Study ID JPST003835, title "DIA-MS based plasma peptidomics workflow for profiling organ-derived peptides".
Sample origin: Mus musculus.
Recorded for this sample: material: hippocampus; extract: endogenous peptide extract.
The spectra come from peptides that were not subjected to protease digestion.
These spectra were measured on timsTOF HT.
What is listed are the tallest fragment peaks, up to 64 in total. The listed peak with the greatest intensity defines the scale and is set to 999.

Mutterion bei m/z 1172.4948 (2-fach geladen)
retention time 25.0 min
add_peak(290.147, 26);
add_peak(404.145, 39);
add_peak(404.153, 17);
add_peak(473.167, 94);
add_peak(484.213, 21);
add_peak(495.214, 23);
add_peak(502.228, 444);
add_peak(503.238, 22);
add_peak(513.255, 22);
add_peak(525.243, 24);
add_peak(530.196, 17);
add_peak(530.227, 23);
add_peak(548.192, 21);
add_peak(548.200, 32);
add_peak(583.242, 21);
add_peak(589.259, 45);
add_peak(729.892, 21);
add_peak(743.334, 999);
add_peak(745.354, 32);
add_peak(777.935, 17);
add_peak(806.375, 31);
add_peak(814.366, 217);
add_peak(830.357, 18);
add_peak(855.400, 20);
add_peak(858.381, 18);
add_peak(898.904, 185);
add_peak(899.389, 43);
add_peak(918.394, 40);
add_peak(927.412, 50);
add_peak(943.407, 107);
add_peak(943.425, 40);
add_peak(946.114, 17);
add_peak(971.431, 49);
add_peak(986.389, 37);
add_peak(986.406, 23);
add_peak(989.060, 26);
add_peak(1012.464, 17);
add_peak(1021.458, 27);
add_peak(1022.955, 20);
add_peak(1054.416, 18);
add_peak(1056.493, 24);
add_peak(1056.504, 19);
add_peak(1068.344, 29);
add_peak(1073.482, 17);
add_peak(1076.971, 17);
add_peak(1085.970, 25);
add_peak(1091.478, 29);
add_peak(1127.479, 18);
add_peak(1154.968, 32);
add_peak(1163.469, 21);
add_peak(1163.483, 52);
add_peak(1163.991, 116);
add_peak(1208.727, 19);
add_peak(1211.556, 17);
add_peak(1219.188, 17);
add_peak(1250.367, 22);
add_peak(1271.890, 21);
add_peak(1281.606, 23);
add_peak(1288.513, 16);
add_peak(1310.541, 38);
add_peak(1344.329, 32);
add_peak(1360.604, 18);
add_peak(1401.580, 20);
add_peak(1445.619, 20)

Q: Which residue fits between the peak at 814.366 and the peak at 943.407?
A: The match is glutamate (E): gap 129.041, residue mass 129.043.

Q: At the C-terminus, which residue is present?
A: That is arginine (R).

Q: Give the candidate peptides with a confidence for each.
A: (+42.01)-METSGPGPGESSELEAPGSPDDR [secure]

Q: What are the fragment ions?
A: [(290.147, "y2"), (404.145, "b3"), (473.167, "b4-H2O"), (484.213, "y4-H2O"), (502.228, "y4"), (530.196, "b5-H2O"), (548.200, "b5"), (589.259, "y5"), (743.334, "y7"), (814.366, "y8"), (898.904, "y18++"), (918.394, "y19-H2O++"), (927.412, "y19++"), (943.407, "y9"), (1012.464, "y21-H2O++"), (1021.458, "y21++"), (1054.416, "b11-H2O"), (1056.493, "y10"), (1076.971, "y22-H2O++"), (1085.970, "y22++"), (1163.483, "prec-H2O++"), (1163.991, "prec-NH3++"), (1288.513, "b13"), (1401.580, "b14")]

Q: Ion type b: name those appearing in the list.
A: b3, b5, b13 and b14.

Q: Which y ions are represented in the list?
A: y2, y4, y5, y7, y8, y9, y10, y18, y19, y21 and y22.